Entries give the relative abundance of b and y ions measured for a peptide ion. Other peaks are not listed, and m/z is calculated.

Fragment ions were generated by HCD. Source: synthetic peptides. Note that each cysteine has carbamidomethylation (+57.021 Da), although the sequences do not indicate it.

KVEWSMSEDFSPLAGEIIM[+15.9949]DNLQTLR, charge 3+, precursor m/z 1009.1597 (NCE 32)
175.119;73 <y1+>,
288.203;23 <y2+>,
357.213;10 <b3+>,
389.251;58 <y3+>,
503.753;10 <y8++>,
517.309;47 <y4+>,
543.293;20 <b4+>,
560.295;15 <y9++>,
630.393;20 <y5+>,
663.787;15 <b11++>,
712.314;29 <b12++>,
744.436;39 <y6+>,
761.365;15 <b6+>,
804.374;14 <b14++>,
850.456;30 <y15++>,
859.463;73 <y7+>,
897.406;14 <b16++>,
1006.499;96 <y8+>,
1010.490;12 <b18++>,
1092.467;31 <b9+>,
1119.583;100 <y9+>,
1232.667;46 <y10+>,
1239.535;38 <b10+>,
1326.567;75 <b11+>,
1418.731;50 <y12+>,
1489.768;26 <y13+>

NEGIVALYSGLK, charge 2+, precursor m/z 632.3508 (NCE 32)
147.113;5 <y1+>,
244.093;80 <b2+>,
260.197;2 <y2+>,
301.114;69 <b3+>,
317.218;9 <y3+>,
404.250;24 <y4+>,
414.198;13 <b4+>,
513.267;2 <b5+>,
567.314;25 <y5+>,
680.398;24 <y6+>,
751.435;58 <y7+>,
850.503;100 <y8+>,
963.587;12 <y9+>,
1020.609;59 <y10+>,
1149.651;2 <y11+>

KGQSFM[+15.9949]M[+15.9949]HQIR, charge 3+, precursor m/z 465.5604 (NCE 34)
175.119;100 <y1+>,
186.124;10 <b2+>,
277.164;40 <y4++>,
288.203;44 <y2+>,
314.182;5 <b3+>,
348.163;12 <b6++>,
350.682;8 <y5++>,
401.214;82 <b4+>,
416.262;87 <y3+>,
424.199;11 <y6++>,
497.733;11 <y7++>,
541.250;18 <y8++>,
548.283;17 <b5+>,
553.320;71 <y4+>,
633.790;44 <y10++>,
695.318;9 <b6+>,
700.356;12 <y5+>,
847.391;6 <y6+>

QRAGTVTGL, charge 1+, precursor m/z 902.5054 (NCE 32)
285.167;100 <b2+>,
290.171;33 <y3+>,
356.204;29 <b3+>,
389.239;15 <y4+>,
514.273;22 <b5+>,
613.342;27 <b6+>,
714.389;23 <b7+>,
771.411;88 <b8+>,
774.447;30 <y8+>

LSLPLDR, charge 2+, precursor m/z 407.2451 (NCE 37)
175.119;67 <y1+>,
201.123;19 <b2+>,
250.645;24 <y4++>,
290.146;11 <y2+>,
403.230;22 <y3+>,
411.260;1 <b4+>,
500.283;100 <y4+>,
613.367;17 <y5+>,
700.399;28 <y6+>

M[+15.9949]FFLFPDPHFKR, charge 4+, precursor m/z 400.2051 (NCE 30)
175.119;13 <y1+>,
294.174;42 <y4++>,
295.111;50 <b2+>,
299.496;6 <y7+++>,
303.214;5 <y2+>,
342.701;100 <y5++>,
400.214;11 <y6++>,
442.180;68 <b3+>,
448.741;31 <y7++>,
450.282;28 <y3+>,
555.264;8 <b4+>,
587.341;22 <y4+>,
684.394;42 <y5+>,
712.347;2 <b11++>,
799.421;3 <y6+>

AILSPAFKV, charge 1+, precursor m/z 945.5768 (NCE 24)
246.181;4 <y2+>,
298.213;3 <b3+>,
385.245;10 <b4+>,
393.250;9 <y3+>,
553.334;12 <b6+>,
561.340;100 <y5+>,
648.372;40 <y6+>,
700.403;53 <b7+>,
761.456;25 <y7+>

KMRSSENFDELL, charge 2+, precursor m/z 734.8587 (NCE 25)
132.102;4 <y1+>,
245.186;13 <y2+>,
374.229;4 <y3+>,
416.244;1 <b3+>,
489.255;1 <y4+>,
490.735;3 <b8++>,
503.276;2 <b4+>,
548.248;29 <b9++>,
605.291;2 <y10++>,
612.769;86 <b10++>,
669.311;100 <b11++>,
719.350;4 <b6+>,
833.393;4 <b7+>,
980.462;6 <b8+>,
1095.489;9 <b9+>,
1209.575;1 <y10+>,
1224.531;13 <b10+>,
1337.615;1 <b11+>,
1340.615;1 <y11+>

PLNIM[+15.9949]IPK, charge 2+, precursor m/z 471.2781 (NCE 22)
147.113;4 <y1+>,
211.144;59 <b2+>,
244.166;33 <y2+>,
325.187;15 <b3+>,
357.250;5 <y3+>,
366.210;1 <y6++>,
422.752;3 <y7++>,
438.271;6 <b4+>,
504.285;10 <y4+>,
585.307;9 <b5+>,
617.369;14 <y5+>,
698.391;20 <b6+>,
731.412;100 <y6+>,
795.443;2 <b7+>,
844.496;29 <y7+>

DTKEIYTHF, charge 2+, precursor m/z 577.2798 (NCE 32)
166.086;9 <y1+>,
217.082;12 <b2+>,
303.145;82 <y2+>,
345.177;9 <b3+>,
404.193;37 <y3+>,
405.195;5 <y6++>,
469.243;65 <y7++>,
474.219;32 <b4+>,
494.740;18 <b8++>,
519.766;52 <y8++>,
567.256;49 <y4+>,
587.304;14 <b5+>,
680.340;56 <y5+>,
750.367;8 <b6+>,
809.383;100 <y6+>,
851.415;17 <b7+>,
937.478;24 <y7+>,
988.473;2 <b8+>,
1038.526;1 <y8+>